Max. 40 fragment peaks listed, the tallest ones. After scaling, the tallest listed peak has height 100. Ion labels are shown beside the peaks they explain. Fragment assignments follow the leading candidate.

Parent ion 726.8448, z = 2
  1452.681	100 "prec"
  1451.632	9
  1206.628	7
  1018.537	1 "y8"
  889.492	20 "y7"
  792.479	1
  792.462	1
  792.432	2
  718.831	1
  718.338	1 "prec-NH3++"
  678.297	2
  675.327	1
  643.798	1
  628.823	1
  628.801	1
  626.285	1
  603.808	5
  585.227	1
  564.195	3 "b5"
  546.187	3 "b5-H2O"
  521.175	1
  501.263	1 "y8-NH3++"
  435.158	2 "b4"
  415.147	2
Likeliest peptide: M(+15.99)ASEELAC(+57.02)KLER, possible
Precursor neutral mass: 1451.675 Da

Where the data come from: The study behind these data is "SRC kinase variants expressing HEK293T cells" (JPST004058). The sample analysed here came from Homo sapiens. Conditions of this sample: strain: HEK293T; material: cell lysate; extract: TiO2 phosphopeptide enrichment; genotype: GFP only (control). The digesting enzyme was trypsin.